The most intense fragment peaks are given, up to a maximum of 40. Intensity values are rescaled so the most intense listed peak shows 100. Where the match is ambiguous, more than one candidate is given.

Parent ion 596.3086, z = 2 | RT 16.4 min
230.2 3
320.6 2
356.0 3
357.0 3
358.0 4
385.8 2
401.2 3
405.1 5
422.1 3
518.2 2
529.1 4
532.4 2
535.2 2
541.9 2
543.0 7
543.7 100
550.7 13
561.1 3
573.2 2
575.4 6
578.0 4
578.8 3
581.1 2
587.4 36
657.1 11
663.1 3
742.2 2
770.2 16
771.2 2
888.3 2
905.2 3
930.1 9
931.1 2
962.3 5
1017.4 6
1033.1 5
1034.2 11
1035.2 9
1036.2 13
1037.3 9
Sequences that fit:
1. [TMT6plex]-GNQQLC[Carbamidomethyl]SR: 99%
Mods: a TMT 6/10/11-plex tag on the N-terminus and carbamidomethylation on C6; Chemical formula: C44[13C]4H83N16[15N]O16S; Precursor mass error: -0.2 ppm; Intensity explained: 32%; Bond coverage: 6 of 7; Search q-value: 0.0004; From protein: Polyphosphoinositide phosphatase (Fig4, Q91WF7); Neutral mass: 1190.603 Da; Order taken from the database: N2-Q3
What each peak is:
405.1: y3-NH3
422.1: y3
529.1: b3
535.2: y4
587.4: precursor-H2O++
657.1: b4
663.1: y5
770.2: b5
771.2: b5 isotope
888.3: y7-NH3
905.2: y7
930.1: b6
931.1: b6 isotope
1017.4: b7

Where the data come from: Organism of origin: Mus musculus. The sample was digested using trypsin. Acquired with CID fragmentation. Expect fragment mass errors of up to 0.5 m/z.